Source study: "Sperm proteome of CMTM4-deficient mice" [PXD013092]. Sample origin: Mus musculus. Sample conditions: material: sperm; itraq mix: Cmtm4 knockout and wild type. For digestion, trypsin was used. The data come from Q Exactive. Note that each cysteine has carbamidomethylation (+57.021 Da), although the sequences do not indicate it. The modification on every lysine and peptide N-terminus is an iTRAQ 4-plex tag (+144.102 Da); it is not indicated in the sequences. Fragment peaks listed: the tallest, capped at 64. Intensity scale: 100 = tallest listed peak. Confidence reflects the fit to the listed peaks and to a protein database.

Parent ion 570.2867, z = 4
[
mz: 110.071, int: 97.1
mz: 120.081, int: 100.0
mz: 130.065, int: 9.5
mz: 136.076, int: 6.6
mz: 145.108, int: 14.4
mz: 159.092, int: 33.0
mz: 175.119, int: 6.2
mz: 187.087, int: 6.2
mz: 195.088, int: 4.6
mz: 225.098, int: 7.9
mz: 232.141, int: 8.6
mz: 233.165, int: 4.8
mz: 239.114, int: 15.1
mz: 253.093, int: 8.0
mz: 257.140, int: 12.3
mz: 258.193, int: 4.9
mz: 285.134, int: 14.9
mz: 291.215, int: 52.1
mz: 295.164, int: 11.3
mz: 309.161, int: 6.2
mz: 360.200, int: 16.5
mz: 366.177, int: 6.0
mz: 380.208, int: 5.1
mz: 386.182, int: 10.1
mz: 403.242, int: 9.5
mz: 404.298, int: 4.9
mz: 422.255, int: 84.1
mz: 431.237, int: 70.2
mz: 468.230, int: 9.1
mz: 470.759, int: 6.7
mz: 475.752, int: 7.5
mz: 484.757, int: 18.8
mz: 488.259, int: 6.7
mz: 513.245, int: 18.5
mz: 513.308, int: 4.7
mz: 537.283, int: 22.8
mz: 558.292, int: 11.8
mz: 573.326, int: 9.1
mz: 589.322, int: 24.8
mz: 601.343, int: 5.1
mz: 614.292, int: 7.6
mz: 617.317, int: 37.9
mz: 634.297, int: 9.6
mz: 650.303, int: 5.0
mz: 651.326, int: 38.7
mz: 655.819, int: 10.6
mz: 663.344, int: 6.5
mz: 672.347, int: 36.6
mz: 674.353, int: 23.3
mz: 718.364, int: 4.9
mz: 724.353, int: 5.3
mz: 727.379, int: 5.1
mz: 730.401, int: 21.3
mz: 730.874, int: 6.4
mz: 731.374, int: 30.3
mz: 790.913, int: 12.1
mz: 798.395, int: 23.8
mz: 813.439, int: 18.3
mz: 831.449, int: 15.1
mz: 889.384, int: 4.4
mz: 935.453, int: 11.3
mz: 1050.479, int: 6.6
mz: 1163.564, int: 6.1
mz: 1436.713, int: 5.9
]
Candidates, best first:
1. SQAWLTHFLDHFNDMK [secure, 99%]
Modifications: only the fixed ones
Theoretical neutral mass: 2277.1244 Da
Cleavages seen: 15 of 15
Source protein: Patched domain-containing protein 3 (Ptchd3, Q0EEE2)
Position in protein: 295-310
Residues the ladder does not order: none
Fragment assignments: Imm-F 120.081; Imm-H 110.071; y(2) 422.255; b(3) 431.237; y(1) 291.215; y(4) 651.326; b(4) 617.317; b(10)++ 672.347; Imm-W 159.092; a(4) 589.322; y(5) 798.395; y(3) 537.283; b(5) 730.401; b(7)++ 484.757; int(HFLD) 513.245; b(6)-H2O 813.439; b(2) 360.200; int(TH) 239.114; b(6) 831.449; int(HF) 285.134; intact tag 145.108; int(HF-CO) 257.140; b(8)++ 558.292; y(6) 935.453; y(9)++ 655.819; int(QAW) 386.182; y(4)-NH3 634.297; a(3) 403.242; y(6)++ 468.230; b(1) 232.141; int(DH) 253.093; int(DH-CO) 225.098; b(7)-H2O++ 475.752; y(7) 1050.479; b(10)-H2O++ 663.344; y(8) 1163.564; int(LDH) 366.177; y(10)++ 724.353